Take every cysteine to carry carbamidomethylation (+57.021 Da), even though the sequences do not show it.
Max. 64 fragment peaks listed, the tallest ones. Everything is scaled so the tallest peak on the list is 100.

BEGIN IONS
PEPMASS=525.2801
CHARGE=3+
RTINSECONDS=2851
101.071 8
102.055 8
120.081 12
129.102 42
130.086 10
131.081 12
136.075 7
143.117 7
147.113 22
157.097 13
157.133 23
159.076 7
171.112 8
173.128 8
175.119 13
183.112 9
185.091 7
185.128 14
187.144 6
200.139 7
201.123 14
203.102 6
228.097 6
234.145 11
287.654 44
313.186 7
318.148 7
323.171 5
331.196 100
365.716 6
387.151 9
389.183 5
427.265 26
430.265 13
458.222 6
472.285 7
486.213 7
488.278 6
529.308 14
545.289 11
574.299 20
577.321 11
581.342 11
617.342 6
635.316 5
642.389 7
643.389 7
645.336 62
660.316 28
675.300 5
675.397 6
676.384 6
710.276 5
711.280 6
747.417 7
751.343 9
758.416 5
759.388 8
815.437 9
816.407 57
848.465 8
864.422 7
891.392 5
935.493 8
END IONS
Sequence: KQAVM(ox)AIGVDDVPSK
Posterior probability: 98%
PTMs: oxidation on M5
Share of listed intensity explained: 71%
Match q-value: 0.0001
Protein's organism: Marchantia polymorpha
Precursor neutral mass: 1572.818 Da
Assigned peaks: 331.196: y3, 645.336: b6, 816.407: y8, 287.654: b5²⁺, 129.102: y1-H2O, 660.316: y6, 427.265: b4, 157.133: int. AI-CO, 147.113: y1, 574.299: b5, 185.128: int. AI, 157.097: y3-H2O²⁺, 430.265: y4, 120.081: b2-H2O²⁺, 234.145: y2, 581.342: b6-CH4SO, 545.289: y5, 130.086: y1-NH3, 815.437: b8, 387.151: int. GVDD, 171.112: int. AV, 101.071: imm(Q), 759.388: y7, 185.091: int. PS, 313.186: y3-H2O, 143.117: int. AV-CO, 318.148: int. AVM(ox), 617.342: a6, 389.183: int. AVM(ox)A, 758.416: b7, 323.171: b6²⁺

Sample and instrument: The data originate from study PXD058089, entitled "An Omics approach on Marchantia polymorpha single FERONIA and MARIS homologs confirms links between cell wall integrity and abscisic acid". The material is from Marchantia polymorpha. Digestion: trypsin. Instrument: Q Exactive Plus, HCD.